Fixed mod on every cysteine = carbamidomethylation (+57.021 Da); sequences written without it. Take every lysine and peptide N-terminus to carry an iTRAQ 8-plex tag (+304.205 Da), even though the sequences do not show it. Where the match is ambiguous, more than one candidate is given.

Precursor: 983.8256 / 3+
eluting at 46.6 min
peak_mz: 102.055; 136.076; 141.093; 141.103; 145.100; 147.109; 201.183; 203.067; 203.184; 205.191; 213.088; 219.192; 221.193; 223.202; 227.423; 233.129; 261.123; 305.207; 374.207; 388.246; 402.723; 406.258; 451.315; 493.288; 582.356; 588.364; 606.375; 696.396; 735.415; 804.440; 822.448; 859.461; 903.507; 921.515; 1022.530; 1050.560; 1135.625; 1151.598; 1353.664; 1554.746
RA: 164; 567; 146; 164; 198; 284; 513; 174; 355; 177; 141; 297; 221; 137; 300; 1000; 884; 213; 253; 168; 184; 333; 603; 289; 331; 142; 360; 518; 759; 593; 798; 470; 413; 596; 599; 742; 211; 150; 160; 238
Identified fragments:
ion	m/z
Imm-E	102.055
Imm-Y	136.076
int(SD)	203.067
int(PY-CO)	233.129
int(PY)	261.123
int(PYI)	374.207
b1	406.258
y1	451.315
b2	493.288
y2	582.356
b3-H2O	588.364
b3	606.375
y3	696.396
b4	735.415
b5-H2O	804.440
b5	822.448
y4	859.461
b6-H2O	903.507
b6	921.515
y5	1022.530
b7	1050.560
b8	1151.598
b10	1353.664
b12	1554.746
Proposed peptides:
#1 TSLESVETSDSNPYIYYNMK [99%]
Modified residues: only the fixed ones; Elemental formula: C116[13C]14H201N29[15N]2O44S; Theoretical neutral mass: 2948.4575 Da; Share of listed intensity explained: 75%; Bonds covered: 15 of 19; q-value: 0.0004; Measured neutral mass: 2948.455 Da

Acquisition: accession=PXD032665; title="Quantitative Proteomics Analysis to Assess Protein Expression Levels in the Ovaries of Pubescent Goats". The sample under study is from Capra hircus. Sample details: strain: Anhui white goat; material: ovary; itraq mix: prepubertal and pubertal ovaries. Proteins were subjected to digestion with trypsin. Instrument for these spectra: Q Exactive HF.